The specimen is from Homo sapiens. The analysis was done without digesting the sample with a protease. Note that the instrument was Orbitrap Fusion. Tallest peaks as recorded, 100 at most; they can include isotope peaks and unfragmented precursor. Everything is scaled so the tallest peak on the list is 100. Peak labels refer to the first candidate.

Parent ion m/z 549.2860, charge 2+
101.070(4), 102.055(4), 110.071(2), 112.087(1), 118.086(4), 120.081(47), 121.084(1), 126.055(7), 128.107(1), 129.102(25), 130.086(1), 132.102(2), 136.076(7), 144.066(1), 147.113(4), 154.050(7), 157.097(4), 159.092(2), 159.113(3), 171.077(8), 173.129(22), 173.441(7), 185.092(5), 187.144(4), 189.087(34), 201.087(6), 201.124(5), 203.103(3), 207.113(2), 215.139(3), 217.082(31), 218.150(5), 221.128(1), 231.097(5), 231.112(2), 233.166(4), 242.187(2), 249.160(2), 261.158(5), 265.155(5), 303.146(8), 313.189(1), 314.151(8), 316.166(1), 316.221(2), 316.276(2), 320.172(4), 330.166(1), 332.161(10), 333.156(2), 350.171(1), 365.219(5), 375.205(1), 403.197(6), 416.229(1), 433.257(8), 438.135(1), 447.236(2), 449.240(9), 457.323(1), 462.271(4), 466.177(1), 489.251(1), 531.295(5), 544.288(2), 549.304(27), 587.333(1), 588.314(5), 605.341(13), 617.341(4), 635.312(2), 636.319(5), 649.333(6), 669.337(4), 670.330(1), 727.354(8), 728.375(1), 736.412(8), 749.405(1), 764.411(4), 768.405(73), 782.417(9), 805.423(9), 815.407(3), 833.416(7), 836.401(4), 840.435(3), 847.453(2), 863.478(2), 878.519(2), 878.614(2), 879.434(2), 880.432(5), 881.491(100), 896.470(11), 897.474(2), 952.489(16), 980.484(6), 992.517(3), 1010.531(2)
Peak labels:
m/z 102.055: immonium E
m/z 112.087: immonium R-NH3
m/z 118.086: y1
m/z 120.081: immonium F
m/z 121.084: immonium F M+1
m/z 136.076: immonium Y
m/z 157.097: internal PS-CO
m/z 185.092: internal PS
m/z 189.087: a2
m/z 217.082: b2
m/z 265.155: y2
m/z 314.151: internal PSF-H2O
m/z 316.166: b5-H2O++
m/z 320.172: internal YR
m/z 330.166: b3
m/z 332.161: internal PSF
m/z 433.257: internal LYR
m/z 449.240: y4
m/z 587.333: y5-H2O
m/z 588.314: y5-NH3
m/z 605.341: y5
m/z 649.333: b5
m/z 728.375: b6-H2O
m/z 768.405: y6
m/z 805.423: a7
m/z 815.407: b7-H2O
m/z 833.416: b7
m/z 863.478: y7-H2O
m/z 881.491: y7
m/z 952.489: a8
m/z 980.484: b8
m/z 992.517: y8-H2O
m/z 1010.531: y8
Plausible peptides:
1. SELYRPSFV (confidence 99%)
Modified residues: none; Theoretical neutral mass: 1096.5553 Da; Error: +1.9 ppm; Matched intensity: 60%; Bonds covered: 7 of 8; Observed mass: 1096.557 Da